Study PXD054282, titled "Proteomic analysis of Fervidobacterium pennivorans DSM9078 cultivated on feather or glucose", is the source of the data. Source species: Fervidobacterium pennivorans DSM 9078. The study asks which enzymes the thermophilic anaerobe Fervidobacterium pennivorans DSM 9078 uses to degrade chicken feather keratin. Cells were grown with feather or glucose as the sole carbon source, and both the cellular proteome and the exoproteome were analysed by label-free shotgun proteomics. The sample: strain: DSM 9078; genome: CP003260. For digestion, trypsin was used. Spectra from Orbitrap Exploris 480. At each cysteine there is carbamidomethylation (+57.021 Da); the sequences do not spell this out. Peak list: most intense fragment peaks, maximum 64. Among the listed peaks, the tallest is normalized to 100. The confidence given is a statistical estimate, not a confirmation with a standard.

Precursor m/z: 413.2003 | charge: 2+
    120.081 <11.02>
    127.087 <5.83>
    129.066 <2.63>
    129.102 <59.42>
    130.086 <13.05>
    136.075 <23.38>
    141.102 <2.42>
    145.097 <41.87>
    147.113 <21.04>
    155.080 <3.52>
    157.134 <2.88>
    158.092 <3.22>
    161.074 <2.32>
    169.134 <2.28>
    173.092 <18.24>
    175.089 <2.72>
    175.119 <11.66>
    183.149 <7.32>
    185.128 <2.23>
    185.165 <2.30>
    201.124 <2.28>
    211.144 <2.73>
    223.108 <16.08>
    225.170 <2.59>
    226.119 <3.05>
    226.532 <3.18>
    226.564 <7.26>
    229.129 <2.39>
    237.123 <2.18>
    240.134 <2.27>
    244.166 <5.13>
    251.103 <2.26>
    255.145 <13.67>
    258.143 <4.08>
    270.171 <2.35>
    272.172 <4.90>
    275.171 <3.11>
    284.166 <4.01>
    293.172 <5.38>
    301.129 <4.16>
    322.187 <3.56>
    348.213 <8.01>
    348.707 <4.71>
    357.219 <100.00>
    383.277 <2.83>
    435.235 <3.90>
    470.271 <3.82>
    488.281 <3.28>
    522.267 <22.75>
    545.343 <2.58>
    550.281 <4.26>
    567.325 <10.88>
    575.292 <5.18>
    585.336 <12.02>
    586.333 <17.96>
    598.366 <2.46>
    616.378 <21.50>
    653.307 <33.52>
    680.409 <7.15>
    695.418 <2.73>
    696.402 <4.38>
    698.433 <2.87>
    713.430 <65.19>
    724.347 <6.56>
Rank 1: TAMSYPR - 99%
PTMs: none
Formula: C35H56N10O11S
Calculated monoisotopic mass: 824.3851 Da
Mass error: +1.2 ppm
Share of listed intensity explained: 27%
Bond coverage: 6 of 6
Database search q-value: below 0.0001
Stretches of unproven order: none
Fragment matches: 136.075 = imm(Y), 145.097 = a(2), 155.080 = b(2)-18, 158.092 = y(1)-17, 173.092 = b(2), 175.119 = y(1), 255.145 = y(2)-17, 272.172 = y(2), 435.235 = y(3), 522.267 = y(4), 653.307 = y(5), 724.347 = y(6)